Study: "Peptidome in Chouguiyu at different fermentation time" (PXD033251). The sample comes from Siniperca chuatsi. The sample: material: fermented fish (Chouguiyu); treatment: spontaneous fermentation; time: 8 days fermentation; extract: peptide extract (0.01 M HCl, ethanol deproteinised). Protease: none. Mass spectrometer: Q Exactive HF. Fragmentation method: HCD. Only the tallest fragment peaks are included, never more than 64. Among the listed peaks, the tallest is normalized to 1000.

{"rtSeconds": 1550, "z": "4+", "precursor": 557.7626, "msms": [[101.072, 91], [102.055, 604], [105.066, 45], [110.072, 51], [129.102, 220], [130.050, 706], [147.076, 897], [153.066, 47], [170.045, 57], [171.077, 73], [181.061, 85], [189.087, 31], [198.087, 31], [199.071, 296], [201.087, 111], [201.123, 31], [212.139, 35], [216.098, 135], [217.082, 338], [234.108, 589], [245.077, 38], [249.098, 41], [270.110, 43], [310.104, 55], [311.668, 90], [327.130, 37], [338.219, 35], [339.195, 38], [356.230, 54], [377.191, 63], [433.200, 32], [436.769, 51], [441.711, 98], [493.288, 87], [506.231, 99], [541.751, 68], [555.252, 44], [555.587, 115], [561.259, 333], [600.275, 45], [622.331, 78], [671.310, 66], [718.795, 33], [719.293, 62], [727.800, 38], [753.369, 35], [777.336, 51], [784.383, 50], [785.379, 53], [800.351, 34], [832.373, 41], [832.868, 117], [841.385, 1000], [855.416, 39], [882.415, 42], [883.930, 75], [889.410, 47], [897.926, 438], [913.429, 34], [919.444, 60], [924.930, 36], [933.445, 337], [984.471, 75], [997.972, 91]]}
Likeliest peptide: KVQHEMEEAQERADIAESQ - almost certain, 99%
Precursor mass error: +1.7 ppm; Matched intensity: 76%; Backbone bonds with an ion: 12 of 18; Stretches of unproven order: K1-Q3, Q10-D14
Annotation:
y1+ +Q	147.076
y2+ +S	234.108
b3+ +KVQ	356.230
b4+ +H	493.288
b5+ +E	622.331
b5++	311.668
b6+ +M	753.369
b6++	377.191
b7+ +E	882.415
b7++	441.711
b8++ +E	506.231
b9++ +A	541.751
b14++	841.385
b14+++	561.259
b15++ +I	897.926
b16++ +A	933.445
b17++ +E	997.972
y1-NH3+	130.050
y2-H2O+	216.098
y2-NH3+	217.082
b3-H2O+	338.219
b7-NH3++	433.200
b14-H2O++	832.373
b14-NH3++	832.868
b15-NH3++	889.410
b16-NH3++	924.930
internal EA	201.087
imm Q	101.072
imm E	102.055
imm H	110.072